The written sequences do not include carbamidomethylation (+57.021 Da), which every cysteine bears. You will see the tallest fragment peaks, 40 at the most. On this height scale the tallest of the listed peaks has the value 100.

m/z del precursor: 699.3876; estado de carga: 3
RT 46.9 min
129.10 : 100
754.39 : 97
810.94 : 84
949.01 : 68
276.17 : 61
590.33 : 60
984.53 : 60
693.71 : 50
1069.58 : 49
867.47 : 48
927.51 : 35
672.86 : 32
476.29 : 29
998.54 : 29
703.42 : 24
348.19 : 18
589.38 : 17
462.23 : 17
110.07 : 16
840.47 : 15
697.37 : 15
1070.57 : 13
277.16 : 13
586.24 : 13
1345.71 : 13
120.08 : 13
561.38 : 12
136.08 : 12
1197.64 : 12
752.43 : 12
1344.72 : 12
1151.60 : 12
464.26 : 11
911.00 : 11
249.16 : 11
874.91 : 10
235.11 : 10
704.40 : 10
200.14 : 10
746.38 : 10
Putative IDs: {"KAYLIYFQAASHLKGETR": 0.99}
Modifications: none
Elemental formula: C97H150N26O26
Calculated monoisotopic mass: 2095.1215 Da
Mass error: +9.3 ppm
Intensity explained: 84%
Neutral mass: 2095.141 Da
Annotation: [(754.39, "y13++"), (810.94, "y14++"), (949.01, "y16++"), (276.17, "y2"), (590.33, "y5"), (984.53, "y17++"), (693.71, "precursor-NH3+++"), (1069.58, "y10"), (867.47, "y15++"), (927.51, "y8"), (672.86, "y12++"), (476.29, "b4"), (998.54, "y9"), (703.42, "y6"), (348.19, "AYL internal"), (589.38, "b5"), (462.23, "y4"), (110.07, "immonium H"), (840.47, "y7"), (697.37, "b12++"), (277.16, "YL internal"), (120.08, "immonium F"), (561.38, "a5"), (136.08, "immonium Y"), (1197.64, "y11"), (752.43, "b6"), (1344.72, "y12"), (464.26, "y8++"), (911.00, "b16++"), (249.16, "YL-CO internal"), (235.11, "AY internal"), (200.14, "b2")]

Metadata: The sample analysed here came from Homo sapiens. The digest was prepared with trypsin. Fragmented using HCD.